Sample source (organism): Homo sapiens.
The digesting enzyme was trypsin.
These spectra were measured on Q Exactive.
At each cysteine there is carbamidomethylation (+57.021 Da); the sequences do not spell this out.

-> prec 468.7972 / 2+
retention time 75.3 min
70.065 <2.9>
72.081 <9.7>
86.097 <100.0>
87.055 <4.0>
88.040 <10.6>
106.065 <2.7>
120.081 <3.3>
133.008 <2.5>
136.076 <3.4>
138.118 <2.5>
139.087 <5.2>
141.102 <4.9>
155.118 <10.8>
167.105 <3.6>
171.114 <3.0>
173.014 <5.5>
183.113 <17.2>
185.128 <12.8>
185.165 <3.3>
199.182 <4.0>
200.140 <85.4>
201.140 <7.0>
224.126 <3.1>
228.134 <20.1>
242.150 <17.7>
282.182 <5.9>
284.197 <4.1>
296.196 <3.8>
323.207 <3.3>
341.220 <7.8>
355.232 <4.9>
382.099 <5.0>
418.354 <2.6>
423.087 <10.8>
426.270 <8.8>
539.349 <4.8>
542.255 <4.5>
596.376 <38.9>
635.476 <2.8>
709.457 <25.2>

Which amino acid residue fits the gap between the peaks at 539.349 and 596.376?
Here the gap is 57.027, a match for glycine (G) with its residue mass of 57.021.

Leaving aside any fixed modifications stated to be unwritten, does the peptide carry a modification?
Affirmative: a heavy SILAC label on R9.

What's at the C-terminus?
It is arginine (R).

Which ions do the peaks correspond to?
185.128 y1 +R[+10.0083] | 242.150 y2 +G | 355.232 y3 +L | 426.270 y4 +A | 539.349 y5 +L | 596.376 y6 +G | 709.457 y7 +L | 228.134 b2 +NL | 341.220 b3 +L | 323.207 b3-H2O | 87.055 a1 | 200.140 a2 | 171.114 internal LG | 284.197 internal LLG | 86.097 imm(L/I)

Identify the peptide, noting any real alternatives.
NLLGLALGR[+10.0083], near certain, 99%

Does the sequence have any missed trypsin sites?
Missed sites: 0.

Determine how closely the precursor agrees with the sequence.
Theory gives m/z 468.7969; the error is then +0.7 ppm.